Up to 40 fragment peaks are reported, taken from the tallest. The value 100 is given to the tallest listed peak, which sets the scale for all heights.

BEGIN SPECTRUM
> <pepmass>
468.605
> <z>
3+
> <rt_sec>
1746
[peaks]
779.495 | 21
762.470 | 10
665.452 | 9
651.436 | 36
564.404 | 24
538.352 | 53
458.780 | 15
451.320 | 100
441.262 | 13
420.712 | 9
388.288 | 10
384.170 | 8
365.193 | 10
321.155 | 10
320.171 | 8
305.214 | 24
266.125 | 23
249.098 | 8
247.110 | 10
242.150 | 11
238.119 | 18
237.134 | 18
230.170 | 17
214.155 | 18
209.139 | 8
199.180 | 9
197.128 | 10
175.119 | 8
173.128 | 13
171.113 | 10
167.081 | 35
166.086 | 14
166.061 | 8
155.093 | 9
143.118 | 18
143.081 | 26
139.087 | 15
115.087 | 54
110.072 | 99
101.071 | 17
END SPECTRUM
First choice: AAVM(+15.99)VHQLSK(+304.21) (99%)
Formula: C55[13C]7H107N15[15N]2O17S
Calculated mass: 1402.7927 Da
Share of listed intensity explained: 70%
Bond coverage: 7 of 9
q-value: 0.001
From protein: Catenin beta-1 (CTNNB1, P35222)
Peak identities:
101.071  Q immonium
110.072  H immonium
115.087  a(2)
143.081  b(2)
143.118  int AV-CO
171.113  int AV
209.139  int VH-CO
214.155  a(3)
237.134  int VH
242.150  b(3)
247.110  int VM(+15.99)
266.125  int HQ
305.214  tag ion
365.193  int VHQ
384.170  int M(+15.99)VH
451.320  y(1)
458.780  y(5)++
538.352  y(2)
651.436  y(3)
762.470  y(4)-NH3
779.495  y(4)

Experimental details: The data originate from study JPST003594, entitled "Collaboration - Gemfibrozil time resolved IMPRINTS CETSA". Organism(s): Homo sapiens. The sample: strain: PC3; fraction: 7. The peptides result from digestion with trypsin. Instrument and fragmentation method: Q Exactive, HCD.